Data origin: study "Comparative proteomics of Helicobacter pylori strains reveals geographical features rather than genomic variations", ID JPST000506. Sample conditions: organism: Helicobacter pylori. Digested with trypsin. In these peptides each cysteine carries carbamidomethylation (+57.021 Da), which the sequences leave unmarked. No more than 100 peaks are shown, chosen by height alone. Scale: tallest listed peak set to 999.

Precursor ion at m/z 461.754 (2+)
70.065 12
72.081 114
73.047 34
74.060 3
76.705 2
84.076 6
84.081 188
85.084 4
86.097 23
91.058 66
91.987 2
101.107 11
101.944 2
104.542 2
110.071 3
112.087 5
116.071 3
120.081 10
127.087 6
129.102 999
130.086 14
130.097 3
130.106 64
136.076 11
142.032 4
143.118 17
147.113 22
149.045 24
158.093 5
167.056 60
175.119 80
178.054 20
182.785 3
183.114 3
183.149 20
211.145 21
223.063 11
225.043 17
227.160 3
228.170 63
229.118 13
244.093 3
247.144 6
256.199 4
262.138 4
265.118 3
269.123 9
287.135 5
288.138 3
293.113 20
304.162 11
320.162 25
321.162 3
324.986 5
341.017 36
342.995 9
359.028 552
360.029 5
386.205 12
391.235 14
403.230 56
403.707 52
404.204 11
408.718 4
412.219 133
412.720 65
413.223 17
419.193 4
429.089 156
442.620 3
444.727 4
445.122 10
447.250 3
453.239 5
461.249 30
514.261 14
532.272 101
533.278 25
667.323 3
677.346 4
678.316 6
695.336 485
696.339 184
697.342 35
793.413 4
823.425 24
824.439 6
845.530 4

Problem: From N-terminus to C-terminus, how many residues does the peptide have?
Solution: 7 residues long.

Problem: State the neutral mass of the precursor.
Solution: That works out to 921.493 Da: (m/z − 1.00728) × 2.

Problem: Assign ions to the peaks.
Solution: 72.081 imm(V), 84.081 imm(K-17), 85.084 imm(K-17) iso1, 101.107 imm(K), 112.087 imm(R-17), 136.076 imm(Y), 158.093 y1-17, 175.119 y1, 211.145 b2-17, 228.170 b2, 287.135 y2-17, 304.162 y2, 386.205 y3-17, 391.235 b3, 403.230 y3, 403.707 y6-17^2, 412.219 y6^2, 412.720 y6^2 iso1, 413.223 y6^2 iso2, 453.239 prec-17^2, 514.261 y4-18, 532.272 y4, 533.278 y4 iso1, 678.316 y5-17, 695.336 y5, 696.339 y5 iso1, 697.342 y5 iso2, 823.425 y6

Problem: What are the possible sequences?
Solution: VKYEVER, probability 99%

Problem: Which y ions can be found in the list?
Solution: y1, y2, y3, y4, y5 and y6.

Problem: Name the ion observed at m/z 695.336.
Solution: m/z 695.336, ion y5, the last 5 residues (YEVER), charge 1+.